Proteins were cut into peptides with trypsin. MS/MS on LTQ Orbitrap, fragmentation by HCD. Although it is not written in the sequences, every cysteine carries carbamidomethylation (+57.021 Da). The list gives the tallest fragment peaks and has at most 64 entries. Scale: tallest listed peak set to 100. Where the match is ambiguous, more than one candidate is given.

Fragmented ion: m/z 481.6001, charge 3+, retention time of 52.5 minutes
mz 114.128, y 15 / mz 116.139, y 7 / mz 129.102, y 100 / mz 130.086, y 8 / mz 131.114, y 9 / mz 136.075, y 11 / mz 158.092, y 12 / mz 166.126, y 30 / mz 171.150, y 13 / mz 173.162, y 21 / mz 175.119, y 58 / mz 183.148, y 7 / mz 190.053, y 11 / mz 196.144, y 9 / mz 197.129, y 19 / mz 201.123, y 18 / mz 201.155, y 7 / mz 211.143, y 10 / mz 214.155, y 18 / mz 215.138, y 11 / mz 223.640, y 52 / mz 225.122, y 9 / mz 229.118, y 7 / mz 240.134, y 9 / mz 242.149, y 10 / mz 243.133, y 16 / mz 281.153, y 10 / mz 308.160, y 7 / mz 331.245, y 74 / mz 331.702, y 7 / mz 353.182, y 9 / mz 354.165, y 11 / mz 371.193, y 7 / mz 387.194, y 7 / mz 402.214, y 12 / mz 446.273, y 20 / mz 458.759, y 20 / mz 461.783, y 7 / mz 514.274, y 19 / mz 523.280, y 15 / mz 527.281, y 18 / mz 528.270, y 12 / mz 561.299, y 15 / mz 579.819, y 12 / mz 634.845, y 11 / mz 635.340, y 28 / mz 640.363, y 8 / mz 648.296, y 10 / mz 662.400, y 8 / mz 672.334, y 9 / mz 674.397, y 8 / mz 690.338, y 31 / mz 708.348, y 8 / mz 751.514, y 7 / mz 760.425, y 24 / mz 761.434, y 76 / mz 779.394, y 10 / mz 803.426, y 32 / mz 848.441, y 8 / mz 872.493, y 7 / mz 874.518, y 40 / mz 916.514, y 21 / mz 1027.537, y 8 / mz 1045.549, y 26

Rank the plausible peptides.
[Dimethyl]-QQLELLEDDK[Dimethyl]R (prob. 90%)

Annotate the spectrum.
- y1+, 175.119
- y2+, 331.245
- y2++, 166.126
- y3+, 446.273
- y3++, 223.640
- y4+, 561.299
- y4++, 281.153
- y5+, 690.338
- y6+, 803.426
- y6++, 402.214
- y7+, 916.514
- y7++, 458.759
- y8+, 1045.549
- y8++, 523.280
- y9++, 579.819
- b4+, 527.281
- b5+, 640.363
- b10++, 634.845
- y1-NH3+, 158.092
- y5-H2O+, 672.334
- y8-H2O+, 1027.537
- y8-H2O++, 514.274
- y10-NH3++, 635.340
- a1+, 129.102
- int. QL-CO, 214.155
- int. LE-CO, 215.138
- int. LE-H2O, 225.122
- int. QL, 242.149
- int. LE, 243.133
- int. QLE-H2O, 353.182
- int. QLE, 371.193

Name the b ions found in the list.
b4, b5 and b10.

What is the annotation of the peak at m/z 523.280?
The signal at m/z 523.280 corresponds to y8++, namely the last 8 residues (ELLEDDKR), charge 2+.

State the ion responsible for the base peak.
For m/z 129.102, the assignment is a1+: the first residue (Q), charge 1+, minus CO.

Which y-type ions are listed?
y1, y2, y3, y4, y5, y6, y7, y8 and y9.